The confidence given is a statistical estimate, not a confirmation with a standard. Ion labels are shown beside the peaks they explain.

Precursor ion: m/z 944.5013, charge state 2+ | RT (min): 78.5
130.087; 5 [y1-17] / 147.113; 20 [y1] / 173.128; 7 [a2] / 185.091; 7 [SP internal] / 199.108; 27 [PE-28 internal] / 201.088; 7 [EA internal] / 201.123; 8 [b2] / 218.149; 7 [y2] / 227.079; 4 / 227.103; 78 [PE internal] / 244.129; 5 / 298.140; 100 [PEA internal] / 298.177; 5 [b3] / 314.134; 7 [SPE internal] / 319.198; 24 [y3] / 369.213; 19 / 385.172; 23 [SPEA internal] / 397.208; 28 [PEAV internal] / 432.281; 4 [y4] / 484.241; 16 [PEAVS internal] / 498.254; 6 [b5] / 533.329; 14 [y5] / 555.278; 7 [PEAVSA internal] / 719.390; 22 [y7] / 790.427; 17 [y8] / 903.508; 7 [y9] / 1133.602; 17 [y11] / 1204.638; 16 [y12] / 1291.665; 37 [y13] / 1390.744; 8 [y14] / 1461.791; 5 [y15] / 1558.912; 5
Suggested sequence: LSPEAVSATELAGETITAK
Est. probability: 99%
Mods: none
Formula: C81H138N20O31
Calculated mass: 1886.9837 Da
Mass error: +2.3 ppm
Explained intensity: 94%
Bonds covered: 15 of 18
Observed mass: 1886.988 Da

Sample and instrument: Sample from Microbacterium sp. LEw-1055. Enzyme used for proteolysis: trypsin. Instrument for these spectra: Q Exactive HF.